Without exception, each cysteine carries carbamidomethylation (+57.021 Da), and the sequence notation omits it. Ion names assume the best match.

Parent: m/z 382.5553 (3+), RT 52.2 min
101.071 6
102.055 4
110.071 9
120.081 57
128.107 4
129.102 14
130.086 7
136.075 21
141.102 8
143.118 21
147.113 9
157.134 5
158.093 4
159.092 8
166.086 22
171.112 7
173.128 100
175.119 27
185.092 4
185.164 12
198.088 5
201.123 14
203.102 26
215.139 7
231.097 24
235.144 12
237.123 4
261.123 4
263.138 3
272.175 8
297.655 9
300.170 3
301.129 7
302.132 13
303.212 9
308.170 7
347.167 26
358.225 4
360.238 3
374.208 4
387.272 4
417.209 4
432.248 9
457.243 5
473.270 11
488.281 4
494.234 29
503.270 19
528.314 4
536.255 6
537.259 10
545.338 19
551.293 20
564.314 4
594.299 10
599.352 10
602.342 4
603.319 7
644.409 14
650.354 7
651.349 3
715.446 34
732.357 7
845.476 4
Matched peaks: 173.128 (a2), 715.446 (y6), 175.119 (y1), 545.338 (y4), 644.409 (y5), 201.123 (b2), 302.132 (int TEA), 473.270 (y8^2), 432.248 (y3), 303.212 (y2), 358.225 (y6^2), 158.093 (y1-NH3), 528.314 (y4-NH3), 102.055 (E immonium)
Suggested sequence: SITEAVLEKR
Estimated probability: 0.99
Mods: none
Elemental formula: C49H88N14O17
Monoisotopic mass: 1144.6452 Da
Precursor error: -1.0 ppm
Share of listed intensity explained: 34%
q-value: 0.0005
Neutral mass: 1144.644 Da
Peptide ends: one end was not made by the enzyme
Order not fixed by the main ion series: S1-I2, T3-E4

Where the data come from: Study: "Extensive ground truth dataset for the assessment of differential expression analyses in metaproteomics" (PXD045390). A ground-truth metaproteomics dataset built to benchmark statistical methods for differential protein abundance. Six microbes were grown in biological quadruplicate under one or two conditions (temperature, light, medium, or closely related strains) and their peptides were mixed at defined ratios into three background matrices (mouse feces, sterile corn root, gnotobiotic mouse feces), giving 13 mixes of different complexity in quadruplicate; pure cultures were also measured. The digestion used trypsin. The mass spectrometer used was Orbitrap Exploris 480, with HCD as the fragmentation method.